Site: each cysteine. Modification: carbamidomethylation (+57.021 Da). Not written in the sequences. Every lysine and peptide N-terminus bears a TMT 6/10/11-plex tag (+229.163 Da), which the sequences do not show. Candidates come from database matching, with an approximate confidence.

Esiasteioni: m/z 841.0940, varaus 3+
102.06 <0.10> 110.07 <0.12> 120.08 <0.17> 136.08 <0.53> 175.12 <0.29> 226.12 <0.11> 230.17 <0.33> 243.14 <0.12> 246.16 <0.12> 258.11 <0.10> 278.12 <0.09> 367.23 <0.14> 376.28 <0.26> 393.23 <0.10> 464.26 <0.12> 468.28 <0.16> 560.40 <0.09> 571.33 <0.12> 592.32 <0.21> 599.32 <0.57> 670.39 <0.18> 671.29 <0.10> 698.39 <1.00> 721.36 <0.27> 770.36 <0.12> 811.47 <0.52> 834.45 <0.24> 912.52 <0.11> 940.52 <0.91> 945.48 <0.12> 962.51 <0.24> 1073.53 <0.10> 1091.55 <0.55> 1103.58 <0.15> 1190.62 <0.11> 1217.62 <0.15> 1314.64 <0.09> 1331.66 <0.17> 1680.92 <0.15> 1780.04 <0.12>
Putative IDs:
#1 HTMVLEYNNVEQLEQAFAR (99%)
Chemical formula: C108[13C]4H174N29[15N]O34S | Theoretical neutral mass: 2520.2634 Da | Mass error: -1.3 ppm | Explained intensity: 90% | Bonds covered: 18 of 18 | Protein match: Glutamate-1-semialdehyde 2,1-aminomutase (hemL, Q0KDN9) | Residues: 180-198 | Precursor neutral mass: 2520.260 Da
Matched peaks: 175.12 y1 | 246.16 y2 | 393.23 y3 | 464.26 y4 | 592.32 y5 | 721.36 y6 | 834.45 y7 | 962.51 y8 | 1091.55 y9 | 1190.62 y10 | 367.23 b1 | 468.28 b2 | 599.32 b3 | 698.39 b4 | 811.47 b5 | 940.52 b6 | 1103.58 b7 | 1217.62 b8 | 1331.66 b9 | 945.48 y8-NH3 | 1073.53 y9-H2O | 1314.64 b9-NH3 | 571.33 a3 | 670.39 a4 | 912.52 a6 | 243.14 int. LE | 258.11 int. EQ | 278.12 int. YN | 102.06 imm(E) | 110.07 imm(H) | 120.08 imm(F) | 136.08 imm(Y) | 230.17 tag ion

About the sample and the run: The sample is from Cupriavidus necator H16. Digestion protease: trypsin. Data were collected on Q Exactive. Note that fragments of known charge are reported as if singly charged.